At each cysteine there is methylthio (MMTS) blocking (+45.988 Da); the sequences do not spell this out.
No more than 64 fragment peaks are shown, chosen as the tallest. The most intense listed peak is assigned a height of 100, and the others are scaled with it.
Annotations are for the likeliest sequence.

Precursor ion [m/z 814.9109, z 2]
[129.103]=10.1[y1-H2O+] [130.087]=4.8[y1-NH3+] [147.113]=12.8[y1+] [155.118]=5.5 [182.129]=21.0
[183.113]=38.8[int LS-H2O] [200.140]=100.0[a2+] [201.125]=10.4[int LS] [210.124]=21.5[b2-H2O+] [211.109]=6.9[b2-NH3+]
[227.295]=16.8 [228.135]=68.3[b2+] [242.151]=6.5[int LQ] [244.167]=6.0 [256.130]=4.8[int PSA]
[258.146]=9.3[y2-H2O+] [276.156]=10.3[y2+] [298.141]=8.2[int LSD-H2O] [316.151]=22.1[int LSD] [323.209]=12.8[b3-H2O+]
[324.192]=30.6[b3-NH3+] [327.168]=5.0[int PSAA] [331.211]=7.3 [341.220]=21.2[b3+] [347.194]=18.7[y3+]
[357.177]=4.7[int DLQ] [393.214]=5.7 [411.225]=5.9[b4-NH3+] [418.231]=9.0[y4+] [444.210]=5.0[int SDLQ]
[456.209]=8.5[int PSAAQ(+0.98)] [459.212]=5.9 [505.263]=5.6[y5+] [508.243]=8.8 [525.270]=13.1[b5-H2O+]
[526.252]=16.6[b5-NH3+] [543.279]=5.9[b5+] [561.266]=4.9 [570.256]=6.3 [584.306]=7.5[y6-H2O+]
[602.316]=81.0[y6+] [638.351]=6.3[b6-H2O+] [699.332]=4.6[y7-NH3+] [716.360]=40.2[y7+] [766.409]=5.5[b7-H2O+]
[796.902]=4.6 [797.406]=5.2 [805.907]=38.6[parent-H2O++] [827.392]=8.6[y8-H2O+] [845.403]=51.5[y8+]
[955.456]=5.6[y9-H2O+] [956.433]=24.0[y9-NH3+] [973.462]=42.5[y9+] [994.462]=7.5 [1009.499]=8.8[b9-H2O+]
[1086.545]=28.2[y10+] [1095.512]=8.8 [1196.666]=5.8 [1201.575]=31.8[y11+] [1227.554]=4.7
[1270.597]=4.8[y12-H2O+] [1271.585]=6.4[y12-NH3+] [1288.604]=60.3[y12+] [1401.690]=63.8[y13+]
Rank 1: QVLSDLQENPSAAQ(+0.98)K
Probability correct: 0.99
Mods: deamidation on Q14
Elemental formula: C68H113N19O27
Calculated monoisotopic mass: 1627.8053 Da
Intensity explained: 89%
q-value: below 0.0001
Observed mass: 1627.807 Da
Order not fixed by the main ion series: Q1-V2

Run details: Organism of origin: Arabidopsis thaliana. Sample details: strain: Col-0; material: seedlings, 7-day-old; extract: streptavidin pull-down of biotinylated proteins, on-bead trypsin digest. Proteolysis: trypsin. Fragmentation was carried out by HCD, with Orbitrap Exploris 480 as the instrument.